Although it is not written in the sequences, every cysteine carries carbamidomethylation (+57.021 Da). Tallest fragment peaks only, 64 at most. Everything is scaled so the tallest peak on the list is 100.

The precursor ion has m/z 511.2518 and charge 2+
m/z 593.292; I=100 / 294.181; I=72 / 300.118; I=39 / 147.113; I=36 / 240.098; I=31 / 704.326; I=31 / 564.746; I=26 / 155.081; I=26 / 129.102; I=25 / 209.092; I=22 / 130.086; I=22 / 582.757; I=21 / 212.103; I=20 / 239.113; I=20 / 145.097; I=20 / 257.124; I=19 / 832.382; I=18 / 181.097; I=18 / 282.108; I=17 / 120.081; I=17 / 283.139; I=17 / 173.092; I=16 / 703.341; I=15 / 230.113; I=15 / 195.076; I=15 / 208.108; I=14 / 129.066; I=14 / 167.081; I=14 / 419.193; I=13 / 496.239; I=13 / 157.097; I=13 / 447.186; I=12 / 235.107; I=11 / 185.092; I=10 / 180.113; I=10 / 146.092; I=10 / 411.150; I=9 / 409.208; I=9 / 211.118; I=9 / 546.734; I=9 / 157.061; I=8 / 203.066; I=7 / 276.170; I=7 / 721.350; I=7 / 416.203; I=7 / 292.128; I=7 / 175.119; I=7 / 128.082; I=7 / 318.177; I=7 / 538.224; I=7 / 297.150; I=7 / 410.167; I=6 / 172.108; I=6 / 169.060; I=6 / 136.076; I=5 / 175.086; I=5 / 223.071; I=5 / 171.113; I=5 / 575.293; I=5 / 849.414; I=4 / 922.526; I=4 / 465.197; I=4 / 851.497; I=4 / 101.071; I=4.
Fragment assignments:
147.113 y1
294.181 y2
409.208 y3
496.239 y4
593.292 y5
297.150 y5^2
721.350 y6
849.414 y7
173.092 b2
129.102 y1-H2O
130.086 y1-NH3
276.170 y2-H2O
703.341 y6-H2O
704.326 y6-NH3
832.382 y7-NH3
416.203 y7-H2O^2
155.081 b2-H2O
283.139 b3-H2O
145.097 a2
157.097 internal PS-CO
167.081 internal PS-H2O
185.092 internal PS
203.066 internal SD
212.103 internal TQ-H2O
230.113 internal TQ
257.124 internal QQ
282.108 internal PSD-H2O
300.118 internal PSD
447.186 internal PSDF
101.071 imm. Q
120.081 imm. F
Matches:
1. ATQQPSDFK: confident, 99%
PTMs: none
Molecular formula: C44H68N12O16
Monoisotopic mass: 1020.4876 Da
Precursor error: +1.4 ppm
Bonds covered: 7 of 8
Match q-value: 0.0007
Source protein: C-1-tetrahydrofolate synthase, cytoplasmic (MGAL_10B025990, A0A8B6GBK5)
Residues: 803-811
Taxon: Mytilus galloprovincialis
Observed mass: 1020.489 Da

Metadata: The specimen is from Mytilus galloprovincialis. Recorded for this sample: material: digestive gland. Proteins were proteolysed with trypsin. The instrument was LTQ Orbitrap Velos.